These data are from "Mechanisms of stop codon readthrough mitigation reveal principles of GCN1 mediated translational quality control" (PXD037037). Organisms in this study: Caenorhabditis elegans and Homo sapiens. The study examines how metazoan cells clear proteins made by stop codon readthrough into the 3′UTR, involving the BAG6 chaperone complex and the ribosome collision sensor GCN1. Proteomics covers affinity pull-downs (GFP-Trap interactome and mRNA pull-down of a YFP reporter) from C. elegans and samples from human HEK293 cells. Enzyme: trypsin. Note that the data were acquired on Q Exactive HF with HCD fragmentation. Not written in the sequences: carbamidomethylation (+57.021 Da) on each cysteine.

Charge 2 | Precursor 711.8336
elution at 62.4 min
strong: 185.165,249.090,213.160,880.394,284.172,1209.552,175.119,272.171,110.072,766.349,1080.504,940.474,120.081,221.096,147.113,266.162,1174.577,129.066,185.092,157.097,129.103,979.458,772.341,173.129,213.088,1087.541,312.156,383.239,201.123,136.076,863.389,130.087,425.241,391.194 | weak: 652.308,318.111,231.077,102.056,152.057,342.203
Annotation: 147.11 [y1 +K] | 284.17 [y2 +H] | 383.24 [y3 +V] | 940.47 [y8] | 1087.54 [y9 +F] | 1174.58 [y10 +S] | 249.09 [b2 +M(ox)T] | 129.10 [y1-H2O] | 130.09 [y1-NH3] | 266.16 [y2-H2O] | 185.09 [b2-CH4SO] | 231.08 [b2-H2O] | 318.11 [b3-H2O] | 221.10 [a2] | 102.06 [immonium E] | 110.07 [immonium H] | 120.08 [immonium F]
Possible sequences:
1. M(ox)TSFGEEELVHK, firm
Modifications: oxidation on M1
Formula: C61H95N15O22S
Matched intensity: 41%
Cleavages seen: 6 of 11
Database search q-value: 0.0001
Protein match: RING-type domain-containing protein (C18B12.4, Q9XX98)
Taxon: Caenorhabditis elegans
Precursor neutral mass: 1421.653 Da
Order taken from the database: M1-T2, G5-L9
Probable second peptide in the scan: LVETVNNNFSER, 2+, precursor 711.36. Ions: 175.12 [y1] | 213.16 [b2] | 342.20 [b3] | 391.19 [y3] | 652.31 [y5] | 766.35 [y6] | 880.39 [y7] | 979.46 [y8] | 1080.50 [y9] | 1209.55 [y10]